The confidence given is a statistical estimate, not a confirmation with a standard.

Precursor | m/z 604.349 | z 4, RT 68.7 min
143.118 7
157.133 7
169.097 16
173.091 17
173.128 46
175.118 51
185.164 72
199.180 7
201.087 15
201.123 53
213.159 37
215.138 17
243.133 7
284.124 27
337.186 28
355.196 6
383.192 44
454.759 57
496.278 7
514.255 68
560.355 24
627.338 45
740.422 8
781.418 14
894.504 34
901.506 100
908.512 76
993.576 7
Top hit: EATVIVPADRLDLLPALIMAHR, 0.90
PTMs: none; Formula: C108H184N30O30S; Bonds covered: 7 of 21; Neutral mass: 2413.367 Da; Stretches of unproven order: E1-A2, T3-V6, P7-L14, P15-A16, M19-H21
Peak annotations:
169.097: internal PA
173.091: a2
173.128: internal TV-CO
175.118: y1
185.164: internal VI-CO
201.087: b2
201.123: internal TV
213.159: internal VI
284.124: b3-H2O
383.192: b4-H2O
454.759: y8++
496.278: b5-H2O
514.255: y4
627.338: y5
740.422: y6
901.506: y16++
908.512: y8

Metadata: The protease used was trypsin. Data were collected on Q Exactive HF.